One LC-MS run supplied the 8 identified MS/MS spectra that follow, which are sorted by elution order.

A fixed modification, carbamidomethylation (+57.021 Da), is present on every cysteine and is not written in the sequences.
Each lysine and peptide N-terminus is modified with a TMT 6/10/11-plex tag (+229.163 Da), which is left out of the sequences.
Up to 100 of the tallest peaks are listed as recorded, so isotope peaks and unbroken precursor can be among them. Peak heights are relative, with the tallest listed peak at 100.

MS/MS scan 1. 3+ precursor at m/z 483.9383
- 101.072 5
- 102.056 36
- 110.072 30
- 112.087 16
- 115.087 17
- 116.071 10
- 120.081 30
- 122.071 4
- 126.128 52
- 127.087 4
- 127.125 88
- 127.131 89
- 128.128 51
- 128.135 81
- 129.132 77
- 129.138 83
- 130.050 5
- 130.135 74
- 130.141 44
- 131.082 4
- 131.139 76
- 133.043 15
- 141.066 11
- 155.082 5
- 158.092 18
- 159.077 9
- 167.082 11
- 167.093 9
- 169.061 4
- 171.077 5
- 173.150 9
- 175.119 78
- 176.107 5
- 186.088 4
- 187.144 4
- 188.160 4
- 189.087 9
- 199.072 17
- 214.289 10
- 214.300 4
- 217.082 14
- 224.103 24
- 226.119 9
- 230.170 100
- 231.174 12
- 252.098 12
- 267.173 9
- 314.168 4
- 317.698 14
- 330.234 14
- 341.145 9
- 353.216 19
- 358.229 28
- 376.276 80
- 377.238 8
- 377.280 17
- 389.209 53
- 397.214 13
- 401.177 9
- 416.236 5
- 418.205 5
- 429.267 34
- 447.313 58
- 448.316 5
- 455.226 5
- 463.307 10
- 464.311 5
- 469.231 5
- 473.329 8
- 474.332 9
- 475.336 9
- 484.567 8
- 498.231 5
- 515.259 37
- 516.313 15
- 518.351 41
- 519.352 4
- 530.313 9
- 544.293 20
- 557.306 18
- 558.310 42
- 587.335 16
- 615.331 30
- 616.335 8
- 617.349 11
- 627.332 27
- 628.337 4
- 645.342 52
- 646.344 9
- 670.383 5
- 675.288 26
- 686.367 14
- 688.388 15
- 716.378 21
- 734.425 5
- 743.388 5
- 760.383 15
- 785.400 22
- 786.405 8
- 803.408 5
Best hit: QAESASEAAK 0.99
Fragment assignments:
whole tag	230.17
tag reporter	127.13
tag reporter	127.13
tag reporter	129.14
tag reporter	128.14
y1	376.28
tag reporter	129.13
tag reporter	131.14
tag reporter	130.14
y2	447.31
tag reporter	126.13
b4	645.34
tag reporter	128.13
tag reporter	130.14
b3	558.31
y3	518.35
Imm-E	102.06
b2	429.27
b1	358.23
b4-18	627.33
b6-18	785.40
b5	716.38
y1 isotope	377.28
a5	688.39
a1	330.23
whole tag isotope	231.17
a4	617.35
b4 isotope	646.34
a3	530.31
b6-18 isotope	786.41
y2 isotope	448.32
y5	734.43
b6	803.41
Imm-Q	101.07
b4-18 isotope	628.34
y3 isotope	519.35

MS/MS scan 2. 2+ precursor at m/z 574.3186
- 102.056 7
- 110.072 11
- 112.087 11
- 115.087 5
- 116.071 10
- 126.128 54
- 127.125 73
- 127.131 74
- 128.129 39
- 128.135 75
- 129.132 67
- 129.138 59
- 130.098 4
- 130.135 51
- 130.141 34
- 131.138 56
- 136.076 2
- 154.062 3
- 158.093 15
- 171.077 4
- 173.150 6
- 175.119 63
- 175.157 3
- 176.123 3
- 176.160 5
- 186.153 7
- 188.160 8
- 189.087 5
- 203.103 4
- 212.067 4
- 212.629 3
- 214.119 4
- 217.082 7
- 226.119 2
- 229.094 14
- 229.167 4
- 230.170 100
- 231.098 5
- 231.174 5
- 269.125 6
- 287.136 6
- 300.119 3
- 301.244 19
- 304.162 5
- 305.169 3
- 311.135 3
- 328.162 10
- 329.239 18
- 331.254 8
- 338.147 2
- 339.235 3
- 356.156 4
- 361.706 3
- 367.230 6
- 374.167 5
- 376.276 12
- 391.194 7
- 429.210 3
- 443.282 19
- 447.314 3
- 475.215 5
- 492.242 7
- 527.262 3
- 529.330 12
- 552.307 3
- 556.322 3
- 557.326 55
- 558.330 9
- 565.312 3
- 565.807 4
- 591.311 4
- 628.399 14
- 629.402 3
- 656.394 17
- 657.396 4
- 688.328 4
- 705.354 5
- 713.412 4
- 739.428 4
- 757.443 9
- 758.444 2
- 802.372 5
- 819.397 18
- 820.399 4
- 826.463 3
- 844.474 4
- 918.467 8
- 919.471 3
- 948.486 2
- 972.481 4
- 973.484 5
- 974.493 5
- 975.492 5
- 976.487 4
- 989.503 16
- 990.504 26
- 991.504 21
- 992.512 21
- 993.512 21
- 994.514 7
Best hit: VNNVTSER 0.99
Fragment assignments:
whole tag	230.17
tag reporter	128.14
tag reporter	127.13
tag reporter	127.13
tag reporter	129.13
y1	175.12
tag reporter	129.14
tag reporter	131.14
b3	557.33
tag reporter	126.13
tag reporter	130.14
tag reporter	128.13
tag reporter	130.14
a1	301.24
b2	443.28
y7	819.40
b1	329.24
b4	656.39
y1-17	158.09
internal NN	229.09
a4	628.40
a3	529.33
Imm-R-17	112.09
internal NNV	328.16
b3 isotope	558.33
b5	757.44
internal SE	217.08
y4	492.24
Imm-E	102.06
y3	391.19
y2-17	287.14
y3-17	374.17
whole tag isotope	231.17
y6	705.35
y2	304.16
y7-17	802.37
internal TS	189.09
y4-17	475.22
internal TS-18	171.08
y5	591.31
y6-17	688.33
b6	844.47
internal NV	214.12
b5-18	739.43
prec-17^2+	565.81
y7 isotope	820.40
b4 isotope	657.40
b6-18	826.46
a4 isotope	629.40
prec-18^2+	565.31
internal NNVT	429.21
y1 isotope	176.12
b5 isotope	758.44

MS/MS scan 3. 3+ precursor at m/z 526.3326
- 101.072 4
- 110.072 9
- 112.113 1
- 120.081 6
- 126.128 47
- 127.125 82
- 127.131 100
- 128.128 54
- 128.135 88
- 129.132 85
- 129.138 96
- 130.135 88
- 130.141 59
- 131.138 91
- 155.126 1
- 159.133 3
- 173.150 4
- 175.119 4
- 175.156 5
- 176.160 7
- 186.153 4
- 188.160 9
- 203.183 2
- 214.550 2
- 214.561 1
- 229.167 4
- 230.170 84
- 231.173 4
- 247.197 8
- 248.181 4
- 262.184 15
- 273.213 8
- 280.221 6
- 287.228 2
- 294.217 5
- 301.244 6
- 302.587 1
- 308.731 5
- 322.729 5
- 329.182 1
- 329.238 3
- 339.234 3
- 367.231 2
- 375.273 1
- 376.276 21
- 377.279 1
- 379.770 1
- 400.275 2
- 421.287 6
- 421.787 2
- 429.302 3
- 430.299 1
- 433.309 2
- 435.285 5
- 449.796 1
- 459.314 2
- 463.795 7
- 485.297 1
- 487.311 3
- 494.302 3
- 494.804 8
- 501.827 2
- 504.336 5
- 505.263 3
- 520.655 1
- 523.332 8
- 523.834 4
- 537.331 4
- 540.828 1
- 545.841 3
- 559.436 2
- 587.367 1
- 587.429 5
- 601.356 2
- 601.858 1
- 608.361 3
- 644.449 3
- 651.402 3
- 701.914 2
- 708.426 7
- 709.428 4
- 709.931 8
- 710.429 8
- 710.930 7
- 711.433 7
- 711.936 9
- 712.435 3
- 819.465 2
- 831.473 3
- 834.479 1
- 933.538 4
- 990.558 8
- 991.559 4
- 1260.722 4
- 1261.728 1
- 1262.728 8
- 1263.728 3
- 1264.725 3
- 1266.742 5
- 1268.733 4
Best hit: KGPQGFQK 0.99
Fragment assignments:
tag reporter	127.13
tag reporter	129.14
tag reporter	131.14
tag reporter	128.14
tag reporter	130.14
tag reporter	129.13
whole tag	230.17
tag reporter	127.13
tag reporter	130.14
tag reporter	128.13
tag reporter	126.13
y1	376.28
y7	990.56
y4	708.43
b5^2+	463.80
Imm-F	120.08
y2	504.34
b2^2+	322.73
b1^2+	294.22
b1	587.43
b4^2+	435.29
whole tag isotope	231.17
b6^2+	537.33
y4 isotope	709.43
y6	933.54
y7 isotope	991.56
Imm-Q	101.07
y3	651.40
y2-17	487.31
b2	644.45
a1	559.44
b7^2+	601.36
y5-17	819.47
prec-17^3+	520.66
b7^2+ isotope	601.86
y1 isotope	377.28

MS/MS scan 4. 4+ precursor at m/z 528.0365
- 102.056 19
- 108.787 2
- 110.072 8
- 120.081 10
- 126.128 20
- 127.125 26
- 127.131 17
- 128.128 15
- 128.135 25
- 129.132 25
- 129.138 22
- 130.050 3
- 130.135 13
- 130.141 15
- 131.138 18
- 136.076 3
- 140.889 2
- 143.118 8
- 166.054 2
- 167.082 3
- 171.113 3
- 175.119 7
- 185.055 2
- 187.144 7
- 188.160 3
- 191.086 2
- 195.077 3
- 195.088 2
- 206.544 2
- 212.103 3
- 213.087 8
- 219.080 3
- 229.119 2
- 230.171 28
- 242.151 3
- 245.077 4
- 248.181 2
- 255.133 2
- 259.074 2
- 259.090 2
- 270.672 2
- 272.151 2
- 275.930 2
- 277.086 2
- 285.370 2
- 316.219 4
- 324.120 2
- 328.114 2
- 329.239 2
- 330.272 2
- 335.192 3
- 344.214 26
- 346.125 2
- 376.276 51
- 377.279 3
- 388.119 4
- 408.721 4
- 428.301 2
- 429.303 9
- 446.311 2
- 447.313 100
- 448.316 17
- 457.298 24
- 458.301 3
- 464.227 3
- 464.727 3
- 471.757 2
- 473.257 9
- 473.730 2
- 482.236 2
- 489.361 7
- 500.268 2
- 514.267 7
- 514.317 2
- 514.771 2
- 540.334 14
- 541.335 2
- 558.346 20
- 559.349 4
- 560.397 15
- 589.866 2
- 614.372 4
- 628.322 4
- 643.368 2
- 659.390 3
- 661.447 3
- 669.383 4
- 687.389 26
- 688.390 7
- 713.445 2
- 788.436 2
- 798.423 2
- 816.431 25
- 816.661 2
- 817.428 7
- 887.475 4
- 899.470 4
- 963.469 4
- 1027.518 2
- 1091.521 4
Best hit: NLTEEM(ox)AGLDETIAK 0.99
Fragment assignments:
y2	447.31
y1	376.28
whole tag	230.17
b4	687.39
b1	344.21
tag reporter	127.13
b5	816.43
tag reporter	129.13
tag reporter	128.14
b2	457.30
tag reporter	129.14
b3	558.35
tag reporter	126.13
Imm-E	102.06
tag reporter	131.14
y2 isotope	448.32
tag reporter	127.13
tag reporter	130.14
tag reporter	128.13
y3	560.40
b3-18	540.33
tag reporter	130.14
a2	429.30
internal GL-28	143.12
b4 isotope	688.39
b5 isotope	817.43
internal DE	245.08
b3 isotope	559.35
b6	963.47
a1	316.22
b8	1091.52
b6-64	899.47
b4-18	669.38
y1 isotope	377.28
internal GL	171.11
a4	659.39
internal M(ox)A	219.08
b2 isotope	458.30
y4	661.45
internal AGL	242.15
internal DET	346.13
internal EM(ox)-18	259.07
b5-18	798.42
internal DET-18	328.11
a5	788.44
b3-18 isotope	541.34
internal EM(ox)	277.09
internal LD	229.12
internal M(ox)A-28	191.09
internal EE	259.09

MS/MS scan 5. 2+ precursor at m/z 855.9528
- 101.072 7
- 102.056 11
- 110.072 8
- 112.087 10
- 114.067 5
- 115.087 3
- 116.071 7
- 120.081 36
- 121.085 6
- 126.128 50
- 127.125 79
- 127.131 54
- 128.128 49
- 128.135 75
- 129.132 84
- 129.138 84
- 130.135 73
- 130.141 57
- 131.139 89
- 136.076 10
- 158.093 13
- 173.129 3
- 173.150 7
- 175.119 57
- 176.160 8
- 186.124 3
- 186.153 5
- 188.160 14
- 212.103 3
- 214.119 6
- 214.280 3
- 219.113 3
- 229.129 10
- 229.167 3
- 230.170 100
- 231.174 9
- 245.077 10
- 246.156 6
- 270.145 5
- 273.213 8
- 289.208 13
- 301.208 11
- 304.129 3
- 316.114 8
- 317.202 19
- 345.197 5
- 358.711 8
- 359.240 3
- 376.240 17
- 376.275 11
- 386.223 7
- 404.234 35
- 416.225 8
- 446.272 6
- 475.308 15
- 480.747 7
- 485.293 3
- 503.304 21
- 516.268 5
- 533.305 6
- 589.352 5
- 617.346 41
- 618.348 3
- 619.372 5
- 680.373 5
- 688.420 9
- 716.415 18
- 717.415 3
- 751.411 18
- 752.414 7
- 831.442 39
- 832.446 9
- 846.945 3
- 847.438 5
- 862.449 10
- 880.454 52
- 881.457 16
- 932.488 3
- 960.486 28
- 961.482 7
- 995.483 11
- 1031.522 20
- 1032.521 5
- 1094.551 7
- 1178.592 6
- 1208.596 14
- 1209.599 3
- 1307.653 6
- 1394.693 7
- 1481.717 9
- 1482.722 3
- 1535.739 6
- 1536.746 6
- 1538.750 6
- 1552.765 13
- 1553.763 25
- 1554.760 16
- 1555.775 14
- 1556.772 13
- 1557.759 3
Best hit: SSVNVDEAFSSLAR 0.99
Fragment assignments:
whole tag	230.17
tag reporter	131.14
tag reporter	129.13
tag reporter	129.14
tag reporter	127.13
tag reporter	128.14
tag reporter	130.14
tag reporter	130.14
y1	175.12
tag reporter	127.13
y8	880.45
tag reporter	126.13
tag reporter	128.13
b4	617.35
b6	831.44
Imm-F	120.08
b2	404.23
b7	960.49
b3	503.30
b8	1031.52
b1	317.20
y7	751.41
b5	716.42
a2	376.24
y8 isotope	881.46
a3	475.31
y11	1208.60
y1-17	158.09
a1	289.21
y9	995.48
Imm-E	102.06
y2-17	229.13
y8-18	862.45
Imm-R-17	112.09
internal DE	245.08
whole tag isotope	231.17
b6 isotope	832.45
a5	688.42
internal DEA	316.11
b7 isotope	961.48
y7 isotope	752.41
y10	1094.55
y13	1394.69
b2-18	386.22
y12	1307.65
y5	533.31
y4	446.27
y2	246.16
internal VN	214.12
b9	1178.59
Imm-F isotope	121.09
y6	680.37
b8 isotope	1032.52
a4	589.35
prec-17^2+	847.44
y3	359.24
internal VN-28	186.12
y11 isotope	1209.60
b4 isotope	618.35
a7	932.49
b5 isotope	717.42
internal AF	219.11
b3-18	485.29
prec-18^2+	846.95

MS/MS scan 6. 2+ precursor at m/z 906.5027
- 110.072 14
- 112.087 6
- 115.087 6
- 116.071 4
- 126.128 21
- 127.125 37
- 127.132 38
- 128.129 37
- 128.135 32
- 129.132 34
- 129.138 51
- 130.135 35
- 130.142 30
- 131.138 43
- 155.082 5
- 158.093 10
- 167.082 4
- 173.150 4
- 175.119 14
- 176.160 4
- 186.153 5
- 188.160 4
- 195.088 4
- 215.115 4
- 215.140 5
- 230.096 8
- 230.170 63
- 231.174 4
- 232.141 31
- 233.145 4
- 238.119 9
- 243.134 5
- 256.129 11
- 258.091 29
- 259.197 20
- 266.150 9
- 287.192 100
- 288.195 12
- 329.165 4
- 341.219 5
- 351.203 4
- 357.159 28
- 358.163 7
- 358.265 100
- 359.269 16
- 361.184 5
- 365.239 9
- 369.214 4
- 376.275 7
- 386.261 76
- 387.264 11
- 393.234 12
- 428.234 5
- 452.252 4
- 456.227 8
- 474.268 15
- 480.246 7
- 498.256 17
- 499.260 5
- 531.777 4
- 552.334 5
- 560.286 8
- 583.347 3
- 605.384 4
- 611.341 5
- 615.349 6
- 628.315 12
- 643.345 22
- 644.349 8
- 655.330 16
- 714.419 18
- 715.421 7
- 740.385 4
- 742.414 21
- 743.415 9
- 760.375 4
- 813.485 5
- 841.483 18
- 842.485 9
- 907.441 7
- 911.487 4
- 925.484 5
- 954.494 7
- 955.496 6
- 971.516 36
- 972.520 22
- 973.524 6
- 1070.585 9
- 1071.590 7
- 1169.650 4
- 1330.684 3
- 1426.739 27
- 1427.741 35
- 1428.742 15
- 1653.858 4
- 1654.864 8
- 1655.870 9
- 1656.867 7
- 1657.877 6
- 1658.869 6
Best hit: GVPCVVPGTLEIEGR 0.99
Fragment assignments:
b1	287.19
a2	358.27
b2	386.26
whole tag	230.17
tag reporter	129.14
tag reporter	131.14
tag reporter	127.13
tag reporter	127.13
tag reporter	128.13
y9	971.52
y13 isotope	1427.74
tag reporter	130.14
tag reporter	129.13
tag reporter	128.14
y2	232.14
tag reporter	130.14
internal PC	258.09
internal VPC	357.16
y13	1426.74
y9 isotope	972.52
b4	643.35
b5	742.41
tag reporter	126.13
a1	259.20
b6	841.48
a5	714.42
internal PGTLE	498.26
a2 isotope	359.27
y13 2nd isotope	1428.74
y4	474.27
y1	175.12
b1 isotope	288.20
b2 isotope	387.26
internal PGT	256.13
y1-17	158.09
internal PGT-18	238.12
y10	1070.59
b5 isotope	743.42
b6 isotope	842.49
internal VPCV	456.23
b4 isotope	644.35
internal PC-28	230.10
y9-17	954.49
y10 isotope	1071.59
a5 isotope	715.42
internal VPC isotope	358.16
y9 2nd isotope	973.52
a4	615.35
y9-17 isotope	955.50
Imm-R-17	112.09
internal LE	243.13
internal PGTLE isotope	499.26
internal TL	215.14
internal PGTLEI	611.34
y3	361.18
a6	813.49
internal PG	155.08
internal PGTL	369.21
y11	1169.65
whole tag isotope	231.17
y2-17	215.12
y2 isotope	233.15

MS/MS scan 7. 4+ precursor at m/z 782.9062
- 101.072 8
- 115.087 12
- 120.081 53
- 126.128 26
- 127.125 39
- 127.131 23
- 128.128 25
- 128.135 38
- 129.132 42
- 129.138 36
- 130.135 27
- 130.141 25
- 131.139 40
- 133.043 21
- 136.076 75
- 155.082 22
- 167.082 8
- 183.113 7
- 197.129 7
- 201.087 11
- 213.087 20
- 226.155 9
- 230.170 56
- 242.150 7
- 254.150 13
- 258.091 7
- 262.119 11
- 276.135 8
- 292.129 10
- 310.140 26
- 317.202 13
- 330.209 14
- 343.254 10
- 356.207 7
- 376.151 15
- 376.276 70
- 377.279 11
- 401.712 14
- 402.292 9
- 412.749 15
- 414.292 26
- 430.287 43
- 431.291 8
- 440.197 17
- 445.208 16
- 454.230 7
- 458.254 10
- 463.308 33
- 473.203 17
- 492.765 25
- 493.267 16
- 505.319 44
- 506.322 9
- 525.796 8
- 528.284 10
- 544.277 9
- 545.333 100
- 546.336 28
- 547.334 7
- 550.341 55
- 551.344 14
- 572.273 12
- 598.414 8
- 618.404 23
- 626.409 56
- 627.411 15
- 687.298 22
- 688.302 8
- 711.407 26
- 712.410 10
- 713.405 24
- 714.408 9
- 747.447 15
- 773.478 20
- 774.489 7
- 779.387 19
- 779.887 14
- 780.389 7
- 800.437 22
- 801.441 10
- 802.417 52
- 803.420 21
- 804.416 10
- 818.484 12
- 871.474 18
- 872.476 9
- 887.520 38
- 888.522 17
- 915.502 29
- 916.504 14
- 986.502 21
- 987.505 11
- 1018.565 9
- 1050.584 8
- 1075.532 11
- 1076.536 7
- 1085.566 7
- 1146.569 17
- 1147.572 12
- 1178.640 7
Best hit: IAMPCLCAIAGALPPDYVDASYSSK 0.99
Fragment assignments:
b3	545.33
Imm-Y	136.08
y1	376.28
whole tag	230.17
y3	550.34
b5	802.42
tag reporter	129.13
tag reporter	131.14
tag reporter	127.13
tag reporter	128.14
tag reporter	129.14
y2	463.31
b6	915.50
b3 isotope	546.34
tag reporter	130.14
b2	414.29
internal PPD	310.14
tag reporter	126.13
tag reporter	128.13
tag reporter	130.14
y4	713.41
tag reporter	127.13
y5	800.44
internal PPDYVD	687.30
y7	986.50
b5 isotope	803.42
Imm-C(cam)	133.04
y12^2+	779.39
y6	871.47
b8	1146.57
internal PPDY	473.20
internal PDY	376.15
y3 isotope	551.34
b6 isotope	916.50
y12^2+ isotope	779.89
b8 isotope	1147.57
internal PPDYV	572.27
y7 isotope	987.51
y1 isotope	377.28
b7	1075.53
b1	343.25
b5 2nd isotope	804.42
y5 isotope	801.44
y4 isotope	714.41
y6 isotope	872.48
internal PPDYVD isotope	688.30
b7 isotope	1076.54
b3 2nd isotope	547.33
y12^2+ 2nd isotope	780.39
y8	1085.57
internal IAG	242.15

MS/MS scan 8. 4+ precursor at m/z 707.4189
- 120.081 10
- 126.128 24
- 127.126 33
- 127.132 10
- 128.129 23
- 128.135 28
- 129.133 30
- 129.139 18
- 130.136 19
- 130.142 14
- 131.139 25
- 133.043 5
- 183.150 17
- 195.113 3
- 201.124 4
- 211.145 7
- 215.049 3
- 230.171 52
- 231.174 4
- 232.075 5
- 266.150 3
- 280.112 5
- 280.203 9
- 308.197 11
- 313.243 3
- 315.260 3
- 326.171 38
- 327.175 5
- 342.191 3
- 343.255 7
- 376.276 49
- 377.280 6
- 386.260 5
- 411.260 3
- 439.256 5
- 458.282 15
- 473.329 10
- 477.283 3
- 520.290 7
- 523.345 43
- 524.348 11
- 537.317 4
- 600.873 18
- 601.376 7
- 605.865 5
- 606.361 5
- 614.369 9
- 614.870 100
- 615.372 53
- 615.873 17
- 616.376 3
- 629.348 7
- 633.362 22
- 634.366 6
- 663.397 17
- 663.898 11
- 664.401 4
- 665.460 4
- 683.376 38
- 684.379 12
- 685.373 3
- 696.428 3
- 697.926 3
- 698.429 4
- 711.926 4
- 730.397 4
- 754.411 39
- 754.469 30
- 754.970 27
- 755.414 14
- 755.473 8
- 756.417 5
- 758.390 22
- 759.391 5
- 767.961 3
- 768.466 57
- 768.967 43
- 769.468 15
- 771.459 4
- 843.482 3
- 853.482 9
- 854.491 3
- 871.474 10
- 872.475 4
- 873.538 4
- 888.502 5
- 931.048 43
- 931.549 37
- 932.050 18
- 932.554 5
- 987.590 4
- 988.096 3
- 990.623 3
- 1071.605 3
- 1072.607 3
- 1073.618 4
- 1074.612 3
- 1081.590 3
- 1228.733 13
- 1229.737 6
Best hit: LDGNEIKPPIPIDLVACFK 0.99
Fragment assignments:
b7^2+	614.87
b10^2+	768.47
b7^2+ isotope	615.37
whole tag	230.17
y1	376.28
y2	523.35
b13^2+	931.05
b10^2+ isotope	768.97
y4	754.41
y3	683.38
internal PID	326.17
b13^2+ isotope	931.55
tag reporter	127.13
tag reporter	129.13
tag reporter	128.14
tag reporter	131.14
tag reporter	126.13
tag reporter	128.13
internal PPIPID	633.36
b5	758.39
tag reporter	130.14
tag reporter	129.14
b13^2+ 2nd isotope	932.05
b8^2+	663.40
internal PI-28	183.15
b7^2+ 2nd isotope	615.87
b10^2+ 2nd isotope	769.47
b2	458.28
tag reporter	130.14
y4 isotope	755.41
b7	1228.73
y3 isotope	684.38
internal PPI	308.20
y2 isotope	524.35
b8^2+ isotope	663.90
Imm-F	120.08
tag reporter	127.13
b6	871.47
y5	853.48
b4	629.35
b1	343.26
internal PI	211.15
y1 isotope	377.28
b7 isotope	1229.74
internal PPIPID isotope	634.37
Imm-C(cam)	133.04
b7-18^2+	605.87
b5 isotope	759.39
internal PID isotope	327.18
internal IPID	439.26
internal AC	232.08
b13^2+ 3rd isotope	932.55
y4 2nd isotope	756.42
internal IKPP	665.46
y16^3+	771.46
b12^2+	873.54
b14^2+	987.59
b9^2+	711.93
a5	730.40
whole tag isotope	231.17
b6 isotope	872.48
b8^2+ 2nd isotope	664.40
y5 isotope	854.49
a1	315.26
b7^2+ 3rd isotope	616.38
internal PP	195.11
y3^2+	342.19
a6	843.48
y7	1081.59
b14^2+ isotope	988.10

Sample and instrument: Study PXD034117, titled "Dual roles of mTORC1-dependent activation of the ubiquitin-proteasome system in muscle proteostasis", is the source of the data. Organism: Mus musculus. Sample conditions: material: skeletal muscle. The proteins were cleaved with trypsin. The measurements were made on Q Exactive HF.